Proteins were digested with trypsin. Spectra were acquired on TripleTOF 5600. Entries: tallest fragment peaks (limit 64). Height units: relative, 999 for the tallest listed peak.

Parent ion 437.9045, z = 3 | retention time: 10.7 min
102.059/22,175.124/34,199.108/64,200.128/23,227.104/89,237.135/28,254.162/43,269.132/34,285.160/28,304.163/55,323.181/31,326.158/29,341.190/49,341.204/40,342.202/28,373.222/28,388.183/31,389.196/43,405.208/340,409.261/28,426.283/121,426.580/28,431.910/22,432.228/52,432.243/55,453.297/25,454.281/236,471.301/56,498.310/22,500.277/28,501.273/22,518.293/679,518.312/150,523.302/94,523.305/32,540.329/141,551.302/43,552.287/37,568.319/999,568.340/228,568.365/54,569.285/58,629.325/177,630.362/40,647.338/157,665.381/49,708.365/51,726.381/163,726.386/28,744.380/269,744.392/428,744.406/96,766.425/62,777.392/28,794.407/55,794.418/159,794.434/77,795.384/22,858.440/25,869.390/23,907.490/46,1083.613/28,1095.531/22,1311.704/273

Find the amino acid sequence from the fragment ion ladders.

A precursor at m/z 437.9045 with charge 3+ means a neutral mass of 1310.692 Da.

y ions read from the C-terminal end; the starting point is water plus a proton (19.018):
y2 304.163: +285.145 = tentatively E + R, or V + W, order unknown
y3 405.208: +101.045 = T
y4 518.293: +113.085 = L/I
y5 647.338: +129.045 = E
y6 744.392: +97.054 = P
y7 858.440: +114.048 = N
The whole peptide (MH+) lies 453.26 above the last y ion, matching residues left unassigned

The b-ion series, read from the N-terminus, with a start of 1.007 (one proton):
b2 254.162: +253.155 = tentatively P + R, order unknown
b3 341.190: +87.028 = S
b4 454.281: +113.091 = L/I
b5 568.319: +114.038 = N
b6 665.381: +97.062 = P
b7 794.418: +129.037 = E
b8 907.490: +113.072 = L/I
Remaining mass between the last b ion and MH+ - H2O: 386.20 = residues left unassigned

That gives [gap 253.155]SLNPELT[gap 285.145]; these steps do not settle the rest. L = Leu or Ile.

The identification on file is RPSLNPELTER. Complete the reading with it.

Gap 253.155 -> RP (253.154)
Gap 285.145 -> ER (285.144)
Its calculated mass is 1310.694 Da, and the precursor gives 1310.692.

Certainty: almost certain
Assignments:
mz,ion
568.319,b5
518.293,y4
744.392,y6
405.208,y3
1311.704,p
454.281,b4
629.325,y5-H2O
726.381,y6-H2O
794.418,b7
647.338,y5
540.329,a5
426.283,a4
227.104,int PE
199.108,int PE-CO
766.425,a7
304.163,y2
432.228,p-NH3^3+
665.381,b6
341.190,b3
907.490,b8
551.302,b5-NH3
389.196,b7-NH3^2+
254.162,b2
323.181,b3-H2O
388.183,y3-NH3
500.277,y4-H2O
777.392,b7-NH3
237.135,b2-NH3
858.440,y7
501.273,y4-NH3